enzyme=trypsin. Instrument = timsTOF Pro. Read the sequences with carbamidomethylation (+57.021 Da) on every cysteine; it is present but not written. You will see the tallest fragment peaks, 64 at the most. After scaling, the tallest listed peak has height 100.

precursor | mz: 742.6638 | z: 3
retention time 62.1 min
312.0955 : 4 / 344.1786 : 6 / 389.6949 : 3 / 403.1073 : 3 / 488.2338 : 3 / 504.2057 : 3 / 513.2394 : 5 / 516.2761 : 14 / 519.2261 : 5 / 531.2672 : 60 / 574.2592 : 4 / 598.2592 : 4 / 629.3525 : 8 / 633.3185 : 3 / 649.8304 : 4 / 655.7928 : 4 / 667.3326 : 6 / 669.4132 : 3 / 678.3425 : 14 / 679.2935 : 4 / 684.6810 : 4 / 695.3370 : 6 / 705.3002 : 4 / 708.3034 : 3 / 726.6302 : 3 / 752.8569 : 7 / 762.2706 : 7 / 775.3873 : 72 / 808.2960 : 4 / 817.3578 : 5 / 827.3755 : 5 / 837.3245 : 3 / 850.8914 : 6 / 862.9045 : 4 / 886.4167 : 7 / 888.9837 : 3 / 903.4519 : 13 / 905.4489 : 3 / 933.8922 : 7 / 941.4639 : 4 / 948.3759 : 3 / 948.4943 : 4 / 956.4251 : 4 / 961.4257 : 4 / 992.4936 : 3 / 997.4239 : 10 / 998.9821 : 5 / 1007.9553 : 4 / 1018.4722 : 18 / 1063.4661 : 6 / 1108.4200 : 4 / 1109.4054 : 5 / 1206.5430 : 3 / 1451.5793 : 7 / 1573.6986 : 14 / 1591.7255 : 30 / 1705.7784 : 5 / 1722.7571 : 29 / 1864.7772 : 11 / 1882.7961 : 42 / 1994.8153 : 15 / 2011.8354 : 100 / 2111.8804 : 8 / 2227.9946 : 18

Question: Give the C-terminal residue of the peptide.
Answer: Arginine, i.e. R.

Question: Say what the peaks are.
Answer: y4 at 531.2672; y5 +F at 678.3425; y6 +P at 775.3873; y7 +Q at 903.4519; y8 +D at 1018.4722; y11²⁺ +GKW at 695.3370; y12²⁺ +D at 752.8569; y13 +S at 1591.7255; y14 +M at 1722.7571; y15 +C at 1882.7961; y16 +E at 2011.8354; b3 +TIE at 344.1786; b4 +C at 504.2057; b7 +MSD at 837.3245; b12 at 1451.5793; y7-NH3 at 886.4167; y13-H2O at 1573.6986; y15-H2O at 1864.7772; y16-NH3 at 1994.8153; y16-H2O²⁺ at 997.4239

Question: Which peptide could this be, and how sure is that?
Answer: TIECMSDGKWDQPFPVCR
Estimated probability: 0.99

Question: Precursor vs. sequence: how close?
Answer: The calculated value is m/z 742.6641, and the resulting error is -0.4 ppm.

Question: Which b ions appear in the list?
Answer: b3, b4, b7 and b12.

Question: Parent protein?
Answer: E-selectin-like (LOC109079627, A0A9Q9VPI6, Cyprinus carpio), residues 6 to 23.

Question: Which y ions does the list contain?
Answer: y4, y5, y6, y7, y8, y11, y12, y13, y14, y15 and y16.